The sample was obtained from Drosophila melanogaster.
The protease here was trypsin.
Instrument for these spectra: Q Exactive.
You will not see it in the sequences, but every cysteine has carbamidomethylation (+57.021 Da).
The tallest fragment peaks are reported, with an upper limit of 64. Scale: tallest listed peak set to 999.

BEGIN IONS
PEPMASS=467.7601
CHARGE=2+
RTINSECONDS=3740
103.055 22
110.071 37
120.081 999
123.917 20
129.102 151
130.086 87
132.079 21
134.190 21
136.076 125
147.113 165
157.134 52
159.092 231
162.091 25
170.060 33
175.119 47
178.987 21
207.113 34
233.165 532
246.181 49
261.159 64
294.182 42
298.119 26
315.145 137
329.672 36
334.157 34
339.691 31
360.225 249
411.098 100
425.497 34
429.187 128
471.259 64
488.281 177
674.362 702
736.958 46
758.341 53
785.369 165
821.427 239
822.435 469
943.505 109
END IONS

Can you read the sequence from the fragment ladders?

At charge 2+, a precursor m/z of 467.7601 gives a neutral mass of 933.506 Da.

The y ladder begins at 19.018 (water plus a proton) and is read from the C-terminus:
y1 147.113: +128.095 = K
y2 246.181: +99.068 = V
y3 360.225: +114.044 = N
y4 488.281: +128.056 = Q
y5 674.362: +186.081 = W
y6 821.427: +147.065 = F
Spacing between the final y ion and MH+: 113.09 = L/I

The matching peptide is IFWQNVK; 933.507 Da is its calculated mass. The steps do not tell L from I, so the letters chosen there are not shown by the ladders.

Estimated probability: 99%
Fragment assignments: 120.081 imm F; 129.102 y1-H2O; 130.086 y1-NH3; 147.113 y1; 159.092 imm W; 233.165 a2; 246.181 y2; 261.159 b2; 315.145 internal WQ; 334.157 internal FW; 360.225 y3; 429.187 internal WQN; 471.259 y4-NH3; 488.281 y4; 674.362 y5; 821.427 y6